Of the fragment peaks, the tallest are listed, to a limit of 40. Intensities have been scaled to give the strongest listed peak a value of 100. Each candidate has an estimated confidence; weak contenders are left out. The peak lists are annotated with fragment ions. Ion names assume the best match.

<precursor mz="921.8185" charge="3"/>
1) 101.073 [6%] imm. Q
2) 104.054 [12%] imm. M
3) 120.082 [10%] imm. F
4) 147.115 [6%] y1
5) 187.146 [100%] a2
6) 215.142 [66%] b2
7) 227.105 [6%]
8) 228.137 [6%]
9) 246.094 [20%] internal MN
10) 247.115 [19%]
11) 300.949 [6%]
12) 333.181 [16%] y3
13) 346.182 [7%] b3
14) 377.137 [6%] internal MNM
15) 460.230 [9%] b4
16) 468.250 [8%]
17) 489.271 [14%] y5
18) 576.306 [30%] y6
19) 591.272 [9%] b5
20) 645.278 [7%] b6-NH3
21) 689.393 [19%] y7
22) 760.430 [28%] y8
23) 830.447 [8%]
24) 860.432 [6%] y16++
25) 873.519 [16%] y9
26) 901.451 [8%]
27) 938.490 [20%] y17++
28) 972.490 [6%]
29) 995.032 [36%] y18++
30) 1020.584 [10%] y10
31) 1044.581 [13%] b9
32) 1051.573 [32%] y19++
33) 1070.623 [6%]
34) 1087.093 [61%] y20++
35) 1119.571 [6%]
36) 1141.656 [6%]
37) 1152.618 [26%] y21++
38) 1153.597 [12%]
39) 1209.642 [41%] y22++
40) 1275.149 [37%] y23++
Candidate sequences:
1) TLMNMAILRPQTDEEFLAISGVGEK (prob. 0.99)
PTMs: none; Molecular formula: C120H199N31O39S2; Theoretical neutral mass: 2762.3983 Da; Mass error: +12.8 ppm; Intensity explained: 87%; Neutral mass: 2762.434 Da; Residues the ladder does not order: T1-L2, P10-E15, G21-V22, G23-E24

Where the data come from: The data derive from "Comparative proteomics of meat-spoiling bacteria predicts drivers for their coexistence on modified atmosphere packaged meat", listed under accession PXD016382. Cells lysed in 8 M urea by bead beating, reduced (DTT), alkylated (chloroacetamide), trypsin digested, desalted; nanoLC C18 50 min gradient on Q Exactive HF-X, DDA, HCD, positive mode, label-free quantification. Sample details: material: bacterial cells; medium: meat simulation medium; time: exponential growth phase. Digestion was done with trypsin. Spectra were acquired by HCD fragmentation; the instrument was Q Exactive HF-X.